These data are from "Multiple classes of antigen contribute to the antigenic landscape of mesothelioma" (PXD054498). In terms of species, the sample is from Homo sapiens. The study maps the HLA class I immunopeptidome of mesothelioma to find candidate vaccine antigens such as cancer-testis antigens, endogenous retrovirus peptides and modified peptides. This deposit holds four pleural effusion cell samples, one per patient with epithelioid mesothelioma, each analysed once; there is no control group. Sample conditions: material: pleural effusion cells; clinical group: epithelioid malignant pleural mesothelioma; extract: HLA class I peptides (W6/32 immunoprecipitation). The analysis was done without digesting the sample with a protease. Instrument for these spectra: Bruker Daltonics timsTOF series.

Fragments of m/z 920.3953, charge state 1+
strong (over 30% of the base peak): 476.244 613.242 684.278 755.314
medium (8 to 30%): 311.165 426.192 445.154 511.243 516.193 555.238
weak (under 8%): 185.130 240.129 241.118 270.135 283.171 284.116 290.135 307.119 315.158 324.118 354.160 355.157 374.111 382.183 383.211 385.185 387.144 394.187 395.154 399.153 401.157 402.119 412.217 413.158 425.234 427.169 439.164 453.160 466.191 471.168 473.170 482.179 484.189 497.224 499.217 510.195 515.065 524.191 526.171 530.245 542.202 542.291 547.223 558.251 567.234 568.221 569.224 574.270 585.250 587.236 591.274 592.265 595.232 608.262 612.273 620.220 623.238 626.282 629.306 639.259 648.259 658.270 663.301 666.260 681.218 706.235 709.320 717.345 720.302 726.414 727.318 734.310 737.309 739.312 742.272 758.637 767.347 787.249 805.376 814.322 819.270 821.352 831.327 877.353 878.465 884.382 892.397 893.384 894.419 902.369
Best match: AEEDPAAAF
Confidence: 99%
Monoisotopic mass: 919.3923 Da | Precursor error: -4.7 ppm | Intensity explained: 60% | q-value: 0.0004
What each peak is: 240.129 (int. PAA); 311.165 (int. PAAA); 355.157 (int. DPAA); 374.111 (int. EED); 413.158 (int. EDPA); 445.154 (b4); 471.168 (int. EEDP); 476.244 (y5); 524.191 (b5-H2O); 542.202 (b5); 585.250 (a6); 591.274 (y6); 595.232 (b6-H2O); 613.242 (b6); 666.260 (b7-H2O); 684.278 (b7); 720.302 (y7); 727.318 (a8); 737.309 (b8-H2O); 755.314 (b8); 902.369 (precursor-H2O)